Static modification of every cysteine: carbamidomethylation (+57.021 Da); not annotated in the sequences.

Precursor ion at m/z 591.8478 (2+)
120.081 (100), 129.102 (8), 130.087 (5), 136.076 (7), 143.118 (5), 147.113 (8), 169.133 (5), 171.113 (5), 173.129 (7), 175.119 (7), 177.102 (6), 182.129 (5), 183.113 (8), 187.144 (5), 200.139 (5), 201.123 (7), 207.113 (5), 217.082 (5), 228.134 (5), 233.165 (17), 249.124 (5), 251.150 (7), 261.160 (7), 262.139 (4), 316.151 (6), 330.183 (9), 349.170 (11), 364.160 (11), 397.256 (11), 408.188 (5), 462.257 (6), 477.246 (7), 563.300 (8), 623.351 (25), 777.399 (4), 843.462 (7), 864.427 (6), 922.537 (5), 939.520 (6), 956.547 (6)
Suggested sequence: LFSLVPEHLK
Match probability: 99%
Mods: none | Chemical formula: C57H91N13O14 | Precursor error: +0.2 ppm | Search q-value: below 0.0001 | Protein match: Zinc ABC transporter substrate-binding protein (PMI1126, B4ETQ8) | Protein positions: 91-100 | Organism: Proteus mirabilis | Observed mass: 1181.681 Da | Stretches of unproven order: L1-F2, S3-V5, P6-E7
Labelled peaks:
120.081 100 immonium F
129.102 8 y1-H2O
130.087 5 y1-NH3
136.076 7 unassigned
143.118 5 unassigned
147.113 8 y1
169.133 5 unassigned
171.113 5 unassigned
173.129 7 int SL-CO
175.119 7 unassigned
177.102 6 unassigned
182.129 5 unassigned
183.113 8 int SL-H2O
187.144 5 unassigned
200.139 5 unassigned
201.123 7 int SL
207.113 5 unassigned
217.082 5 unassigned
228.134 5 unassigned
233.165 17 a2
249.124 5 unassigned
251.150 7 int HL
261.160 7 b2
262.139 4 unassigned
316.151 6 unassigned
330.183 9 b3-H2O
349.170 11 unassigned
364.160 11 int PEH
397.256 11 y3
408.188 5 unassigned
462.257 6 b8²⁺
477.246 7 int PEHL
563.300 8 unassigned
623.351 25 y5
777.399 4 unassigned
843.462 7 unassigned
864.427 6 unassigned
922.537 5 y8
939.520 6 unassigned
956.547 6 unassigned
Further peaks fit a co-eluting peptide: LGFSDVTLSDK (2+), giving 171.113 [b2]; 262.139 [y2]; 349.170 [y3]; 563.300 [y5]; 777.399 [y7]; 864.427 [y8]

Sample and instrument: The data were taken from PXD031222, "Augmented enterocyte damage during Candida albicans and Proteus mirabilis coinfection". The study covers Candida albicans and Proteus mirabilis HI4320. Sample conditions: strain: HI4320; medium: KBM cell culture medium; treatment: none (unconditioned medium); time: 5 h. The proteins were cleaved with trypsin. Data acquired on Q Exactive HF.